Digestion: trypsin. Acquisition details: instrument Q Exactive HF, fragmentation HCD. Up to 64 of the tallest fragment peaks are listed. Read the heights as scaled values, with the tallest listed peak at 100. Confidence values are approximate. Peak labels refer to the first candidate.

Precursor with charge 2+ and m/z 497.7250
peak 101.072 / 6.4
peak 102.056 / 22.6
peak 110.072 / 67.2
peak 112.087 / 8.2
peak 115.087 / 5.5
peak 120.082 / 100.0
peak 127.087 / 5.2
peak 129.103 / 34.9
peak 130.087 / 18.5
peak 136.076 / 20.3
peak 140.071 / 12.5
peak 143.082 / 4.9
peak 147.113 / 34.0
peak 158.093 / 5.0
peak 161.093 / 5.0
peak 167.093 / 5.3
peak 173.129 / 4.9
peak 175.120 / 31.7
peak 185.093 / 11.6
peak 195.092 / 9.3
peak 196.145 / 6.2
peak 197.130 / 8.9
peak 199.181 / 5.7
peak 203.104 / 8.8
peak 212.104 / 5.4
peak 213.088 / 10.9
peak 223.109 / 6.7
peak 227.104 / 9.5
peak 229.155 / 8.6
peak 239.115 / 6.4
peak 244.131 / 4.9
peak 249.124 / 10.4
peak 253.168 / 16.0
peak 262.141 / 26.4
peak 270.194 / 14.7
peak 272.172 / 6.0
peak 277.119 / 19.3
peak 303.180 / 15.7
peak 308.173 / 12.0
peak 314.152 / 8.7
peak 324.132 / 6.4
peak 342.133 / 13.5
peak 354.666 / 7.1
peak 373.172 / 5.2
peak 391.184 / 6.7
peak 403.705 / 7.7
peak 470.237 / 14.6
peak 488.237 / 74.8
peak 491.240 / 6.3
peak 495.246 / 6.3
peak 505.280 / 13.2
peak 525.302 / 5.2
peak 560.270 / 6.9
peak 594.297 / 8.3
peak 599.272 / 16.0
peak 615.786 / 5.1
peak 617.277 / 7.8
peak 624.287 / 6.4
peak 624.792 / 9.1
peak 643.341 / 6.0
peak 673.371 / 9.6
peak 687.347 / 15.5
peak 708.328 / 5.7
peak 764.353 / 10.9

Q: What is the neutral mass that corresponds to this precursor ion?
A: Taking the proton mass 1.00728 off the m/z and then multiplying by 2 gives 993.435 Da.

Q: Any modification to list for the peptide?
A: No.

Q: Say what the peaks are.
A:
| m/z | ion |
|---|---|
| 120.082 | imm(F) |
| 488.237 | y4 |
| 129.103 | y1-H2O |
| 147.113 | y1 |
| 262.141 | y2 |
| 102.056 | a1 |
| 130.087 | y1-NH3 |
| 599.272 | y5-H2O |
| 342.133 | int(PED) |
| 764.353 | y6 |
| 213.088 | b2-H2O |
| 203.104 | a2 |
| 617.277 | y5 |
| 391.184 | y3 |
| 373.172 | y3-H2O |
| 244.131 | y2-H2O |

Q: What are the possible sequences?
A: ETFEPEDK (prob. 99%)